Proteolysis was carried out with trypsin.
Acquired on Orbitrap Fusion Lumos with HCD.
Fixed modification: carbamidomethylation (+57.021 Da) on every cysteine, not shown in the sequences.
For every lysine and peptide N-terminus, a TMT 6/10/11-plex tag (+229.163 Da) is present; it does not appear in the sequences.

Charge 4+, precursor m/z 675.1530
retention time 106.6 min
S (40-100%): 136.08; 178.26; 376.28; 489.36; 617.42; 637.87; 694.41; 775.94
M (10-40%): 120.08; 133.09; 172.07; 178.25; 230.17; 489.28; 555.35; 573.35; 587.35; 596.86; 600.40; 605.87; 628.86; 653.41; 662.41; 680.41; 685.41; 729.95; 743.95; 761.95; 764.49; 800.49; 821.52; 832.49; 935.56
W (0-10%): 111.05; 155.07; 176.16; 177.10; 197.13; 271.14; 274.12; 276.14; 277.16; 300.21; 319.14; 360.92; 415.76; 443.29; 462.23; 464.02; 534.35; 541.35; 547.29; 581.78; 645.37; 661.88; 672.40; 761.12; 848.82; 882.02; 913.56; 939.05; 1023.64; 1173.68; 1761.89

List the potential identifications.
KENM(ox)PVTIYLVNGFQLK - 99%

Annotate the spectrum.
637.87: b7(2+), 775.94: b9(2+), 694.41: b8(2+), 489.36: y2, 376.28: y1, 617.42: y3, 136.08: imm Y, 587.35: b6(2+), 120.08: imm F, 628.86: b7-H2O(2+), 685.41: b8-H2O(2+), 935.56: y6, 832.49: b10(2+), 230.17: cleaved tag, 489.28: b4(2+), 821.52: y5, 600.40: y3-NH3, 764.49: y4, 172.07: internal NG, 415.76: b3(2+), 271.14: internal VNG, 913.56: b4-CH4SO, 197.13: internal PV, 319.14: internal NGF, 939.05: b12(2+), 882.02: b11(2+), 1173.68: b6, 276.14: internal FQ, 277.16: internal IY